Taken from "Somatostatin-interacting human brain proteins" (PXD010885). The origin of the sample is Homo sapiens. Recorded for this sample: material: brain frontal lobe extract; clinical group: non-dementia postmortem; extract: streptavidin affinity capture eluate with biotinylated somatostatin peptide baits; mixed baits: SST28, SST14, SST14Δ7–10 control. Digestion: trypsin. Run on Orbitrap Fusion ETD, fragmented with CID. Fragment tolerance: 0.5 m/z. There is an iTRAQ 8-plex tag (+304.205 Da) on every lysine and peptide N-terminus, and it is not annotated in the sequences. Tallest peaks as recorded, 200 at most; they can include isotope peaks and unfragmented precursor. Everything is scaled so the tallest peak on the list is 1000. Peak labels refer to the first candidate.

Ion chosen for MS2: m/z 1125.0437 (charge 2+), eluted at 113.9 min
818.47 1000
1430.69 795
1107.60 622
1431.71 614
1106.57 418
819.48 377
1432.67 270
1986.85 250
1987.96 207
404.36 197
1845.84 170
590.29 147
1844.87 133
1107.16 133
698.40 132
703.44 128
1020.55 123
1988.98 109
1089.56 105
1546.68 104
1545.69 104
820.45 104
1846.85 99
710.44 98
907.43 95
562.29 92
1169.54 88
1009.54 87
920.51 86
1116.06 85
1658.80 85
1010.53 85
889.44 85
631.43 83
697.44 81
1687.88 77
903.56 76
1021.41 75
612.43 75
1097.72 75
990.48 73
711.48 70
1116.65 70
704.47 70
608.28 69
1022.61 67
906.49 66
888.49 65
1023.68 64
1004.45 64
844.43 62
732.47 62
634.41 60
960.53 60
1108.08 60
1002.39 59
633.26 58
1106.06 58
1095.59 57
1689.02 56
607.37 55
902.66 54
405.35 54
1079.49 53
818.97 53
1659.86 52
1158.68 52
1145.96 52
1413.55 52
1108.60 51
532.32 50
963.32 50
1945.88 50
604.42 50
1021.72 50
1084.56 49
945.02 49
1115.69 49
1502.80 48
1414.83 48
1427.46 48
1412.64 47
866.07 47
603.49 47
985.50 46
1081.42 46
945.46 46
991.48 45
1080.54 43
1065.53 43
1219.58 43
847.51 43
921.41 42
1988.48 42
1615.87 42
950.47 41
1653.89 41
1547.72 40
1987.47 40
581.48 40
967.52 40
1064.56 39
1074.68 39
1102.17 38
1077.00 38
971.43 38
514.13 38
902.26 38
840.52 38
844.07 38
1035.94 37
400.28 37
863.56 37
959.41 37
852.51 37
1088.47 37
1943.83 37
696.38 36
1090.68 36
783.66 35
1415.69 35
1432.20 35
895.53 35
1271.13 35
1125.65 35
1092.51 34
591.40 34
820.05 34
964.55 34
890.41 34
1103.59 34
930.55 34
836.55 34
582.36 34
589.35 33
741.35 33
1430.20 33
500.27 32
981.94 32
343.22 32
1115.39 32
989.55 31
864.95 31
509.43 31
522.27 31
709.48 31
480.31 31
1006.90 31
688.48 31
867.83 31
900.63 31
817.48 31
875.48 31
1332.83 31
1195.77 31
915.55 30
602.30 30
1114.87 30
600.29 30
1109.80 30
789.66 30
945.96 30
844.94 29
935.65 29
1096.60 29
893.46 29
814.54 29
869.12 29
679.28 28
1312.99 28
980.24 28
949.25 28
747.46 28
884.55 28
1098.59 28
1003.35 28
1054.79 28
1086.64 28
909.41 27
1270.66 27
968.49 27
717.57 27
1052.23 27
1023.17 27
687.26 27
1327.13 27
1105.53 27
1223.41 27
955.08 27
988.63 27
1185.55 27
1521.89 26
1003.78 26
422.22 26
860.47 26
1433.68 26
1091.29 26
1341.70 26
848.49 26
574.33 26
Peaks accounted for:
- b4, 818.47
- y13, 1430.69
- y13 13C, 1431.71
- b15, 1986.85
- b1, 404.36
- y16 13C, 1845.84
- b2, 590.29
- y16, 1844.87
- b3, 703.44
- y14 13C, 1546.68
- y14, 1545.69
- y5, 562.29
- y15, 1658.80
- b3 13C, 704.47
- y6, 633.26
- b1 13C, 405.35
- y15 13C, 1659.86
- b7, 1158.68
- b10, 1502.80
- y13-H2O, 1412.64
- y11, 1219.58
- b11, 1615.87
- y9-H2O, 971.43
- b2 13C, 591.40
- y9, 989.55
- y8, 875.48
- b5, 915.55
Sequence: VWLDPNETNEIANAN[Deamidated]SR selected as M+1, probability 0.30; alternatively VWLDPNETN[Deamidated]EIANAN[Deamidated]SR, probability 0.10; alternatively VWLDPNETNEIAN[Deamidated]ANSR selected as M+1, probability 0.10; alternatively VWLDPNETNEIAN[Deamidated]AN[Deamidated]SR, probability 0.05